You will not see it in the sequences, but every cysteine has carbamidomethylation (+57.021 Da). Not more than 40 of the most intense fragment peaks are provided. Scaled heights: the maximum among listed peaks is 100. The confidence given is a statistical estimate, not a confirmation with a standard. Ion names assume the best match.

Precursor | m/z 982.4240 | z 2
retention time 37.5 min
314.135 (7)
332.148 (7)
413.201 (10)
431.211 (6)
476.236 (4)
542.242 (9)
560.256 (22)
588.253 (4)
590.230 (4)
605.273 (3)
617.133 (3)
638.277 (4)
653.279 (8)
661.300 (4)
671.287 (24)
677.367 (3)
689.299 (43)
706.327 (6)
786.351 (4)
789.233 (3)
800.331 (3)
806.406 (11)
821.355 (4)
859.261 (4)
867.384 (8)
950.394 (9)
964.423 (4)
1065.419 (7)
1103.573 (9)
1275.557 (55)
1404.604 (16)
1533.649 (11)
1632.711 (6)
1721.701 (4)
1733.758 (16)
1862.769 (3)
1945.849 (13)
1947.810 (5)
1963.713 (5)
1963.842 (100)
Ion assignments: 476.24 -> y4 | 605.27 -> y5 | 706.33 -> y6 | 821.36 -> y7 | 950.39 -> y8 | 1065.42 -> y9 | 1275.56 -> y11 | 638.28 -> y11^2 | 1404.60 -> y12 | 1533.65 -> y13 | 1632.71 -> y14 | 1733.76 -> y15 | 867.38 -> y15^2 | 332.15 -> b3 | 431.21 -> b4 | 560.26 -> b5 | 689.30 -> b6 | 786.35 -> b7 | 588.25 -> y5-NH3 | 314.14 -> b3-H2O | 413.20 -> b4-H2O | 542.24 -> b5-H2O | 671.29 -> b6-H2O | 661.30 -> a6 | 1963.84 -> p
Peptide: TETVEEPIDEDTEAEEK
Conf.: 99%
Modified residues: none
Molecular formula: C80H126N18O39
Monoisotopic mass: 1962.8430 Da
Error: -4.8 ppm
Share of listed intensity explained: 82%
Cleavages seen: 12 of 16
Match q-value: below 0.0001
Measured neutral mass: 1962.833 Da

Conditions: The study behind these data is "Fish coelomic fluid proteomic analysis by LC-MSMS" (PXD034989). The peptides come from proteins digested with trypsin. Source instrument: timsTOF Pro.